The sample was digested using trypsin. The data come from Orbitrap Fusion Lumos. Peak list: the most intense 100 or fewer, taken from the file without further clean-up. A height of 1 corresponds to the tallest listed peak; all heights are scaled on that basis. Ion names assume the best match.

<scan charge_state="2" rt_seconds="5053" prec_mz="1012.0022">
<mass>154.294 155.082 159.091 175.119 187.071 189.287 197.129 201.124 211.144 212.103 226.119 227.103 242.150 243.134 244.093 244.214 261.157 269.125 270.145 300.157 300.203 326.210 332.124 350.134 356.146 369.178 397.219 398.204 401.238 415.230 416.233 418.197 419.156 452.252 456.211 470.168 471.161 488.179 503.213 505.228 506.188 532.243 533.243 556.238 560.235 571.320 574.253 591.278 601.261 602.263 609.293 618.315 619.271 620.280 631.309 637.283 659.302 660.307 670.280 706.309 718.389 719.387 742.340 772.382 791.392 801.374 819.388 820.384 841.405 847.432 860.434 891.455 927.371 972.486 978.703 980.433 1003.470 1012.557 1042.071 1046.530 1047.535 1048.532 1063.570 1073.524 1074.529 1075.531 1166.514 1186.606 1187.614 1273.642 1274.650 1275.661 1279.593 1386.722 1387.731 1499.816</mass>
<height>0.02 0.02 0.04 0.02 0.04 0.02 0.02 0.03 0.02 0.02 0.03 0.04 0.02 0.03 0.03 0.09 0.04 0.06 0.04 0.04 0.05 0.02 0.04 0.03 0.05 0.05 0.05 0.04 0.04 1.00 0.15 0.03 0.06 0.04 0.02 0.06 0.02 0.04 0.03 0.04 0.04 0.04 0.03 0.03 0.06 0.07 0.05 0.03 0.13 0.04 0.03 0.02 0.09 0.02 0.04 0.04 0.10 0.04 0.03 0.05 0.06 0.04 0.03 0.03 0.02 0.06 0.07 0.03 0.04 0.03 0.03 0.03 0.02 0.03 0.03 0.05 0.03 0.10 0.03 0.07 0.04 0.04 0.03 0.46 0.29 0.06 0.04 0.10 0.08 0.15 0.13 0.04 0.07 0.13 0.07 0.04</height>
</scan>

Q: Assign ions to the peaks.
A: 261.16 is y2 +NK | 415.23 is y4 +PG | 571.32 is y6 +GV | 718.39 is y7 +F | 847.43 is y8 +E | 1073.52 is y10 +PE | 1186.61 is y11 +L | 1273.64 is y12 +S | 1386.72 is y13 +L | 1499.82 is y14 +L | 187.07 is b2 +EG | 350.13 is b3 +Y | 637.28 is b6 +SSL | 397.22 is y4-H2O | 398.20 is y4-NH3 | 332.12 is b3-H2O | 419.16 is b4-H2O | 506.19 is b5-H2O | 619.27 is b6-H2O | 819.39 is b8-H2O | 155.08 is internal-PG | 197.13 is internal-VP | 201.12 is internal-SL | 211.14 is internal-LP | 227.10 is internal-PE | 269.13 is internal-PGN | 356.15 is internal-PEE | 401.24 is internal-SSLL | 503.21 is internal-PEEF | 560.24 is internal-PEEFG | 659.30 is internal-PEEFGV | 416.23 is y4+i | 620.28 is b6-H2O+i | 660.31 is internal-PEEFGV+i | 719.39 is y7+i | 820.38 is b8-H2O+i | 1074.53 is y10+i | 1075.53 is y10+2i | 1187.61 is y11+i | 1274.65 is y12+i | 1275.66 is y12+2i | 1387.73 is y13+i

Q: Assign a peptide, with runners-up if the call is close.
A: EGYSSLLSLPEEFGVPGNK
P(correct): 99%
Other contenders: none in contention

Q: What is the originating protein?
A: Protein transport protein SEC23 (EHI_175480, A0A8U0WPJ2), residues 393 to 411.